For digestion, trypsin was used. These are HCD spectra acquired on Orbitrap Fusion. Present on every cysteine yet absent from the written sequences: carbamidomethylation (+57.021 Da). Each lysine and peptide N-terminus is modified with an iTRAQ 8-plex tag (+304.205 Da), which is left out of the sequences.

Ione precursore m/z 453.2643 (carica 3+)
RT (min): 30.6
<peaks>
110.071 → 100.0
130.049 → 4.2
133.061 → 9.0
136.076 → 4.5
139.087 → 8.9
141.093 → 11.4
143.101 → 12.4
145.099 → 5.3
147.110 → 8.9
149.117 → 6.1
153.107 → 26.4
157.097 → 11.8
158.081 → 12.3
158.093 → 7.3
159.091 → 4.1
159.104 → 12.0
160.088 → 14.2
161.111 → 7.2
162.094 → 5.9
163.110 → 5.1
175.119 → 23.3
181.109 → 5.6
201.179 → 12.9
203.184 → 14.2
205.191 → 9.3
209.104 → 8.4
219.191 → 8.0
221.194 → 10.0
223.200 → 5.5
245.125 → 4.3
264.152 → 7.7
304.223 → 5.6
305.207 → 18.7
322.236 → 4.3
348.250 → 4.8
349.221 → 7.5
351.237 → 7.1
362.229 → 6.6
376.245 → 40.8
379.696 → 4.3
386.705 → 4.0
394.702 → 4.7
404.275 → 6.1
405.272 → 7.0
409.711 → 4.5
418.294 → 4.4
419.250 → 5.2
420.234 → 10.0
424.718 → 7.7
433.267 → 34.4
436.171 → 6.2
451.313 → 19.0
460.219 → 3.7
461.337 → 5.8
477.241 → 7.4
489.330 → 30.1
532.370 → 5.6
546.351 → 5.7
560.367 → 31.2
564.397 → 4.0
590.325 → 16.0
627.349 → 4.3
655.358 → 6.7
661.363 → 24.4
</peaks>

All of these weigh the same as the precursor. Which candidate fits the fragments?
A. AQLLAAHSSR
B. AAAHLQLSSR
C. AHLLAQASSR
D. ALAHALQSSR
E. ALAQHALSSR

(D)

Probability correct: 99%
Peak labels: 110.071 imm(H), 158.093 y1-NH3, 175.119 y1, 181.109 internal AH-CO, 209.104 internal AH, 245.125 y2-NH3, 348.250 a1, 349.221 b4++, 376.245 b1, 460.219 y4-NH3, 461.337 a2, 477.241 y4, 489.330 b2, 532.370 a3, 560.367 b3, 590.325 y5, 661.363 y6